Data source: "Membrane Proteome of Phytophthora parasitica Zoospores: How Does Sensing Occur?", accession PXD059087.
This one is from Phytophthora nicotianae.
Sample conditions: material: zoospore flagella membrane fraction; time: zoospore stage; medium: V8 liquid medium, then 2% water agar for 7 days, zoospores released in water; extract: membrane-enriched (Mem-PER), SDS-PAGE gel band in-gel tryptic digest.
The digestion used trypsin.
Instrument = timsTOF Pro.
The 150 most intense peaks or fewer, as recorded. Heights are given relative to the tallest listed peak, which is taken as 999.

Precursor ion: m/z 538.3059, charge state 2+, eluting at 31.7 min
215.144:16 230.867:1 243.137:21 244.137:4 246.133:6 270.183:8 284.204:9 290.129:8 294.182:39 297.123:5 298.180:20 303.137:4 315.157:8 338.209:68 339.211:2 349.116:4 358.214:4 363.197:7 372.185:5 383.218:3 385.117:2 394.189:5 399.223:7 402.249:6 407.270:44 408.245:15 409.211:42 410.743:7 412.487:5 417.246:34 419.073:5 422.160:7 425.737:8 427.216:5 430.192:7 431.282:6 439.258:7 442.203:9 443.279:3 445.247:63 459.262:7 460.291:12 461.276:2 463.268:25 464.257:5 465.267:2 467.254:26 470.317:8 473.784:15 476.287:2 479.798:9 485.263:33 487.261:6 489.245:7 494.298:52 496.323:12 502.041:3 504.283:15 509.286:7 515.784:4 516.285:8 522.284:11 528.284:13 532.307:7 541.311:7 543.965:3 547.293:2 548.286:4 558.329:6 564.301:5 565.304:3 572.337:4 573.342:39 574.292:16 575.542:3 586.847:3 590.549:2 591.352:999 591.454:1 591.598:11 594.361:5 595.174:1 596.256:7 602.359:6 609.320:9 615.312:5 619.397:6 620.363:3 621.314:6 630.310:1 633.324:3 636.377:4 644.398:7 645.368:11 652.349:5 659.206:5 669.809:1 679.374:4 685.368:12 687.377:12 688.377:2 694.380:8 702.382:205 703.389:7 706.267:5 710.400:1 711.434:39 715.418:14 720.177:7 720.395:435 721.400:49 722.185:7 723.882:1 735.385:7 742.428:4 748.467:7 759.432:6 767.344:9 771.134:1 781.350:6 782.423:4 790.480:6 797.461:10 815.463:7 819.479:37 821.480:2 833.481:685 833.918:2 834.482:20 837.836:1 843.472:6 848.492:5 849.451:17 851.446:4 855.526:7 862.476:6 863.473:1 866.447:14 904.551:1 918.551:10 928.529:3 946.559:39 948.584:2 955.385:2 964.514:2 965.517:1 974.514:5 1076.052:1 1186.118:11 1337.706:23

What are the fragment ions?
294.182 is y2 +FK, 407.270 is y3 +I, 494.298 is y4 +S, 591.352 is y5 +P, 720.395 is y6 +E, 833.481 is y7 +L, 417.246 is y7^2, 946.559 is y8 +L, 473.784 is y8^2, 243.137 is b2 +EL, 485.263 is b4 +LE, 782.423 is b7 +PSI, 476.287 is y4-H2O, 573.342 is y5-H2O, 702.382 is y6-H2O, 815.463 is y7-H2O, 465.267 is y8-NH3^2, 338.209 is b3-H2O, 467.254 is b4-H2O, 564.301 is b5-H2O, 445.247 is internal PSIF, 339.211 is b3-H2O isotope, 565.304 is b5-H2O isotope, 703.389 is y6-H2O isotope, 721.400 is y6 isotope, 834.482 is y7 isotope

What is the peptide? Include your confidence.
ELLEPSIFK, probability 99%

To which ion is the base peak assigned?
m/z 591.352 is labelled y5, which refers to the last 5 residues (PSIFK), charge 1+.